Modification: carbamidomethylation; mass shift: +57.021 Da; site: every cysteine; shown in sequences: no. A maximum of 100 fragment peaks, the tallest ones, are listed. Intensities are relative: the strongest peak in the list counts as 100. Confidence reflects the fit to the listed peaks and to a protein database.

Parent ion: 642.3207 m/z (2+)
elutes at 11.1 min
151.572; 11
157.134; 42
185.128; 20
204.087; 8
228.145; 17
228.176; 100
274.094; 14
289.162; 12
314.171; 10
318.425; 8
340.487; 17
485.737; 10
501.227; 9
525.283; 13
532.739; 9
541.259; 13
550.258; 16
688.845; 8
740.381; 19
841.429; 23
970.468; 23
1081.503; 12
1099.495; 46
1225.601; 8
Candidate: AIEETSQHVNR 0.99
Modifications: none | Chemical formula: C52H86N18O20 | Error: +0.2 ppm | Intensity explained: 46% | Backbone bonds with an ion: 6 of 10 | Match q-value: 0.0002 | From protein: Transport and Golgi organization protein 1 homolog (LOC100055507, F6SJA9) | Protein positions: 157-167 | Species: Equus caballus | Order taken from the database: A1-I2, S6-Q7, H8-V9, N10-R11
Explained peaks:
* 289.162 = y(2)
* 525.283 = y(4)
* 740.381 = y(6)
* 841.429 = y(7)
* 970.468 = y(8)
* 485.737 = y(8)(2+)
* 550.258 = y(9)(2+)
* 185.128 = b(2)
* 314.171 = b(3)
* 1081.503 = y(9)-H2O
* 541.259 = y(9)-H2O(2+)
* 157.134 = a(2)

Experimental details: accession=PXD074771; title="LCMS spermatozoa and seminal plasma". The sample was taken from Equus caballus. Sample details: material: spermatozoa (semen pellet). Proteins were cut into peptides with trypsin. The instrument was Q Exactive HF, and the fragmentation method was HCD.